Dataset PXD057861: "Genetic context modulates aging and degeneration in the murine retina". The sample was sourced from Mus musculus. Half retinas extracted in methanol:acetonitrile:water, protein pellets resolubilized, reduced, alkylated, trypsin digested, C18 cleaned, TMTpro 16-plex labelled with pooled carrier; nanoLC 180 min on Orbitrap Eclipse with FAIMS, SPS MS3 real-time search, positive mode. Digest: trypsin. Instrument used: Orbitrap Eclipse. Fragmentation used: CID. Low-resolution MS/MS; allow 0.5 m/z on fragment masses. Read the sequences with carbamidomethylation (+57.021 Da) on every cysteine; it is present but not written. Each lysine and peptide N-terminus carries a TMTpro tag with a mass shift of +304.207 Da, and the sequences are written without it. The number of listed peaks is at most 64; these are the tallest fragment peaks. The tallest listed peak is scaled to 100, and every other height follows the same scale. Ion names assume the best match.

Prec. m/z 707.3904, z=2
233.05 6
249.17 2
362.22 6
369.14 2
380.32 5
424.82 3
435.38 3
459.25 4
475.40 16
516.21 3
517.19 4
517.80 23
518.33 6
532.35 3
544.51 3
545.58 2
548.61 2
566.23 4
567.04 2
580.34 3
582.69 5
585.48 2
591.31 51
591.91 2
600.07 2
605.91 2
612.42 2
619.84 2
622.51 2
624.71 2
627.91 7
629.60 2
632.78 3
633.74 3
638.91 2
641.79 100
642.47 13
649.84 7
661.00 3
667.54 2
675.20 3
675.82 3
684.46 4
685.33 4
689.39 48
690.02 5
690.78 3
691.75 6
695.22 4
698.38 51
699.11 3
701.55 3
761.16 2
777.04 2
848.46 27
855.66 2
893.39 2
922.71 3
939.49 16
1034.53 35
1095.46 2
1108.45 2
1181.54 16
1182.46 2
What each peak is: 233.05 = y2; 380.32 = y3; 475.40 = b2; 517.80 = y8-H2O(2+) or b6(2+); 566.23 = y4; 698.38 = precursor-H2O(2+); 848.46 = b5; 939.49 = y7; 1034.53 = b6; 1181.54 = b7; 1182.46 = b7 iso1
Interpretation: GIPEFWFTI
P(correct): 99%
PTMs: only the fixed ones; Theoretical neutral mass: 1412.7665 Da; Precursor mass error: -0.2 ppm; Share of listed intensity explained: 36%; Cleavages seen: 4 of 8; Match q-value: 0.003; Precursor neutral mass: 1412.766 Da; Peptide ends: one end was not made by the enzyme; Residues whose order the peaks leave open: G1-I2, P3-F5, T8-I9